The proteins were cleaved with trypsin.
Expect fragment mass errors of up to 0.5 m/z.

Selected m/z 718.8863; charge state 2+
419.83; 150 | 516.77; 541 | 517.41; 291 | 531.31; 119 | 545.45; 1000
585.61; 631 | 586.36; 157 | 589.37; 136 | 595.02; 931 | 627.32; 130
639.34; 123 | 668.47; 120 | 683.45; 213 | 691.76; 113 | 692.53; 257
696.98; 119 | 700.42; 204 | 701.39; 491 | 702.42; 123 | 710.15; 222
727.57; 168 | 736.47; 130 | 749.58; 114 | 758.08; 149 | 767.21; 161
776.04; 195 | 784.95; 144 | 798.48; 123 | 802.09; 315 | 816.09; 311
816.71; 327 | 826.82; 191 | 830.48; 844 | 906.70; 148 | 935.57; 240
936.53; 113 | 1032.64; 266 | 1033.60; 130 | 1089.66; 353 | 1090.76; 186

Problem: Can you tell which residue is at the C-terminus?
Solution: R = arginine.

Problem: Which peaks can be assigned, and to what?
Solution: 419.83 y7^2; 516.77 y9^2; 531.31 y4; 545.45 y10^2; 595.02 y11^2; 627.32 y5-NH3; 668.47 y12^2; 683.45 y6-H2O; 701.39 y6; 702.42 y6 13C; 710.15 precursor-H2O^2; 736.47 b7; 906.70 b9; 935.57 y8; 936.53 y8 13C; 1032.64 y9; 1033.60 y9 13C; 1089.66 y10; 1090.76 y10 13C

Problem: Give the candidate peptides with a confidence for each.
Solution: TFVGPPHGIQVER
P(correct): 99%
Could also be: none

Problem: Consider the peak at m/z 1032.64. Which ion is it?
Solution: The annotation at m/z 1032.64 is y9, which stands for the last 9 residues (PPHGIQVER), charge 1+.

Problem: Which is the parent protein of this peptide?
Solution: Ribulose bisphosphate carboxylase large chain (rbcL, P00877), residues 147 to 159.